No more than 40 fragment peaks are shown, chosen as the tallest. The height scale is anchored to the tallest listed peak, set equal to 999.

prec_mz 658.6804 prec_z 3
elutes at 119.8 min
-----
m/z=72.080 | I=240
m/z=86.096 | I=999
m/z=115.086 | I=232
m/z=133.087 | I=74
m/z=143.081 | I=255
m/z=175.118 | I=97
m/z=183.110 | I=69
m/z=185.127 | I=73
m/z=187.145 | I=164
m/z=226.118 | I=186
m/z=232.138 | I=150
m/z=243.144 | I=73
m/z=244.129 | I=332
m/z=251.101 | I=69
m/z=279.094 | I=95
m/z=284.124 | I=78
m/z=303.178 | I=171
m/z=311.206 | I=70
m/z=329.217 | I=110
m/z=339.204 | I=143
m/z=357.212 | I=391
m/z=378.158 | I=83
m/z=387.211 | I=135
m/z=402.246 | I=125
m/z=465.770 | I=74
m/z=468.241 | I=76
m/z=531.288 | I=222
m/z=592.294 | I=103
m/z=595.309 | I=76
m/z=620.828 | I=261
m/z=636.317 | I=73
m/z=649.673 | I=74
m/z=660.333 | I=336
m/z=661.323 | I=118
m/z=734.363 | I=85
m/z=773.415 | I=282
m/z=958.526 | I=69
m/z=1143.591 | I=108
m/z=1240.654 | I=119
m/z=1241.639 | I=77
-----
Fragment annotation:
mz,ion
175.118,y1 +R
232.138,y2 +G
303.178,y3 +A
402.246,y4 +V
531.288,y5 +E
660.333,y6 +E
773.415,y7 +I
387.211,y7²⁺
1143.591,y11
1240.654,y12 +P
620.828,y12²⁺
143.081,b1 +(carb)-V
244.129,b2 +T
357.212,b3 +I
734.363,b6 +YDV
226.118,b2-H2O
339.204,b3-H2O
115.086,a1
329.217,a3
185.127,int. AL
251.101,int. YD-CO
279.094,int. YD
284.124,int. PAD
468.241,int. PADAL
72.080,immonium V
86.096,immonium L/I
ID: (carb)-VTIYDVPADALIEEVAGR
ID confidence: 90%
PTMs: carbamylation on the N-terminus | Calculated mass: 1973.0106 Da | Mass error: +4.5 ppm | Backbone bonds with an ion: 12 of 17 | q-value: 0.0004 | Protein: Small ribosomal subunit protein eS19 (rps19R, I3R5X7) | Organism: Haloferax mediterranei | Stretches of unproven order: Y4-V6, A8-L11

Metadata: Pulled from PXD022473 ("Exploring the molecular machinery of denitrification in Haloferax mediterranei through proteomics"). In terms of species, the sample is from Haloferax mediterranei ATCC 33500. Conditions of this sample: strain: R-4 (ATCC 33500); material: membrane fraction (detergent micelles); genotype: wild type; treatment: anaerobic with 50 mM nitrate (denitrifying); time: 6 days anaerobic incubation; medium: 20% salt water with 0.5% yeast extract; extract: Triton X-100 solubilised membrane proteins; method: reversed-phase peptide LC, positive ESI QTOF, Auto MS/MS. The sample was digested using trypsin. Fragmentation by CID.